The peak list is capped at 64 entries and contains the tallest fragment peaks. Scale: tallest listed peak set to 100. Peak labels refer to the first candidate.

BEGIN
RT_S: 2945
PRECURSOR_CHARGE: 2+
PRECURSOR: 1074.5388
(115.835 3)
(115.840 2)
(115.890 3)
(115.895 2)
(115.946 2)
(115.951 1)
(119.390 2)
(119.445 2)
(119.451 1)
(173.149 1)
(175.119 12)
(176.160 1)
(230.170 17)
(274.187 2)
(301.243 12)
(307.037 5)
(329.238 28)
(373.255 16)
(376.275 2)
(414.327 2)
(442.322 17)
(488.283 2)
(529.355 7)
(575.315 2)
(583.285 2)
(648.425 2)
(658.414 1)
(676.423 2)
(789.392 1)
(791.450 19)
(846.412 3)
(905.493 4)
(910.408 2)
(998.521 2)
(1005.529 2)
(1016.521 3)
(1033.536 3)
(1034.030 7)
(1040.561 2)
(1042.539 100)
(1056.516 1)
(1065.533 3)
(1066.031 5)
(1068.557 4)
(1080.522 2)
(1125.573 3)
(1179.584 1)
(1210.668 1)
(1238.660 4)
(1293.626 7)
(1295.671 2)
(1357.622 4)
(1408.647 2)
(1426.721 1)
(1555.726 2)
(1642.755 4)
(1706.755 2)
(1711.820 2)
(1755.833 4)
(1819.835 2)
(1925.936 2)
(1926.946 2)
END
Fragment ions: 175.119 y1 +R | 274.187 y2 +V | 373.255 y3 +V | 488.283 y4 +D | 575.315 y5 +S | 910.408 y8 +GMM(ox) | 1080.522 y10 +GI | 1357.622 y12 +NY | 1706.755 y15 +SFD | 1819.835 y16 +I | 329.238 b1 +(tmt)-V | 442.322 b2 +I | 529.355 b3 +S | 676.423 b4 +F | 791.450 b5 +D | 905.493 b6 +N | 1068.557 b7 +Y | 1125.573 b8 +G | 1238.660 b9 +I | 1295.671 b10 +G | 1426.721 b11 +M | 789.392 y7-CH4SO | 846.412 y8-CH4SO | 1016.521 y10-CH4SO | 1179.584 y11-CH4SO | 1293.626 y12-CH4SO | 1408.647 y13-CH4SO | 1555.726 y14-CH4SO | 1642.755 y15-CH4SO | 1755.833 y16-CH4SO | 658.414 b4-H2O | 1711.820 b14-CH4SO | 301.243 a1 | 414.327 a2 | 648.425 a4 | 1040.561 a7 | 1210.668 a9 | 1042.539 parent-CH4SO(2+) | 1065.533 parent-H2O(2+) | 1066.031 parent-NH3(2+) | 230.170 whole tag
Proposed peptide: (tmt)-VISFDNYGIGMM(ox)SDVVR (probable, 90%); else (tmt)-VISFDNYGIGM(ox)MSDVVR (unlikely, 10%)
Localization is not certain.
Monoisotopic mass: 2147.0594 Da | Precursor mass error: +1.7 ppm | Bond coverage: 16 of 16 | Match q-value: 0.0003 | Precursor neutral mass: 2147.063 Da

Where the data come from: This one is from Oceanidesulfovibrio marinus. Sample conditions: run type: fraction series; strain: CS1; material: cells. Digestion enzyme: trypsin. Mass spectrometer Q Exactive Plus, fragmentation HCD.